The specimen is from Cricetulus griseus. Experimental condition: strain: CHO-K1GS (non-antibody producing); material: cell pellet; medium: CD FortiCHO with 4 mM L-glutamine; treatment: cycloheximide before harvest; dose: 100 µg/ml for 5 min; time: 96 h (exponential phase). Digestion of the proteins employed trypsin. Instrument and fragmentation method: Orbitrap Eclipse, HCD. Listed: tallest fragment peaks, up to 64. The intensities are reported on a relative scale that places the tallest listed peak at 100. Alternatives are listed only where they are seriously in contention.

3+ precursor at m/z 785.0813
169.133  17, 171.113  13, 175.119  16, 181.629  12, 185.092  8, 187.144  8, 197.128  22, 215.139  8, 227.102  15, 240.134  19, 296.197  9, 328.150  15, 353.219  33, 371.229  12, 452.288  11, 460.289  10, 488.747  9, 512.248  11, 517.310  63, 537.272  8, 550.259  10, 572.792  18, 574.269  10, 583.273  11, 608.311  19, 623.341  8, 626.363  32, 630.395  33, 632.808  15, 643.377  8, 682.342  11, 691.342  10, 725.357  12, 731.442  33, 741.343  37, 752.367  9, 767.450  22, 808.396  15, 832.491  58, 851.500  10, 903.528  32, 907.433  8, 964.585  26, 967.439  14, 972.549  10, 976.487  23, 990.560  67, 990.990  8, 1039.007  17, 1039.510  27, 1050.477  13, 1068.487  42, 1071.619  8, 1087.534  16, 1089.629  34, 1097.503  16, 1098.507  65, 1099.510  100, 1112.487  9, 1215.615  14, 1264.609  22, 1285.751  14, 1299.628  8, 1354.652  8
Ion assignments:
ion	m/z
y1 +R	175.119
y4 +TLA	460.289
y5 +G	517.310
y6 +L	630.395
y7 +T	731.442
y8 +T	832.491
y9 +A	903.528
y10 +S	990.560
y11 +V	1089.629
y13 +PV	1285.751
y13 2+	643.377
b7	741.343
b9 +PE	967.439
b10 +T	1068.487
b11 2+ +P	583.273
b12 +V	1264.609
b12 2+	632.808
b13 2+ +V	682.342
y10-H2O	972.549
y11-H2O	1071.619
b2-H2O	240.134
b10-H2O	1050.477
b11-H2O 2+	574.269
b15-H2O 2+	752.367
internal PV-CO	169.133
internal LG	171.113
internal TL-CO	187.144
internal PV	197.128
internal TL	215.139
internal EP	227.102
internal PVV	296.197
internal PET	328.150
internal PETPVV	623.341
Likeliest peptide: KEPEEGAPETPVVSATTLGTLAR [very strong]
Mods: none
Calculated mass: 2352.2173 Da
Error: +2.0 ppm
Matched intensity: 54%
Bond coverage: 13 of 22
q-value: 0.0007
Precursor neutral mass: 2352.222 Da